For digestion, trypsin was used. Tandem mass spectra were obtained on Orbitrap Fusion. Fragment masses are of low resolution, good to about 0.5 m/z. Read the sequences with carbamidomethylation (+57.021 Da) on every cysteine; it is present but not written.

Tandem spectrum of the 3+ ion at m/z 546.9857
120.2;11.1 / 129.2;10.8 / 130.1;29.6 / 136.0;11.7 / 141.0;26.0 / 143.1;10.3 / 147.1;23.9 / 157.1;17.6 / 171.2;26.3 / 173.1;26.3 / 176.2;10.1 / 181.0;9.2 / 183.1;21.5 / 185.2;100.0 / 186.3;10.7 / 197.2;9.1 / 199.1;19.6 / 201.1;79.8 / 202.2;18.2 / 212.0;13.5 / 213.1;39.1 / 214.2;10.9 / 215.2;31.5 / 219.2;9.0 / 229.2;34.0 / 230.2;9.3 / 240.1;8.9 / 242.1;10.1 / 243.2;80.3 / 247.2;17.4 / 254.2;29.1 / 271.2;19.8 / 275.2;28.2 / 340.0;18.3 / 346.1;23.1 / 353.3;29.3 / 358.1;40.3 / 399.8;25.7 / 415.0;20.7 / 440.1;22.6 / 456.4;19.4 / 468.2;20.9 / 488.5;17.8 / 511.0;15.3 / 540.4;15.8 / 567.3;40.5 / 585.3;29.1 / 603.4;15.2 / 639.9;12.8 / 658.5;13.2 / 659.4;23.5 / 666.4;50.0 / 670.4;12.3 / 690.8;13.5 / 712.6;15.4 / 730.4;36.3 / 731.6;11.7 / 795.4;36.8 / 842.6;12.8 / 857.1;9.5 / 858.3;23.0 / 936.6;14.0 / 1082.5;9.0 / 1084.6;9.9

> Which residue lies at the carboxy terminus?
That is lysine (K).

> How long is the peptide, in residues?
Number of residues: 17.

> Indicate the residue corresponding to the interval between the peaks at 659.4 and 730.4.
That is a gap of 71.0, so it matches alanine (A) (residue mass 71.0).

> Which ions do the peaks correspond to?
y1 (147.1), y3 (275.2), y4 (346.1), y7 (659.4), y8 (730.4), y12++ (585.3), b2 (213.1), b6 (567.3), y1-NH3 (130.1), y2-NH3 (201.1), a2 (185.2), y8 M+1 (731.6)

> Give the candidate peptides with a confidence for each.
VIASVPTLQALAEAGAK 99%

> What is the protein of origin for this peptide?
Phosphoglycerate kinase (pgk, A0QWW3), residues 41 to 57.

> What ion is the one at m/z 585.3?
That's y12++ at m/z 585.3, in other words the last 12 residues (PTLQALAEAGAK), charge 2+.

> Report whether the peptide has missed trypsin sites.
No.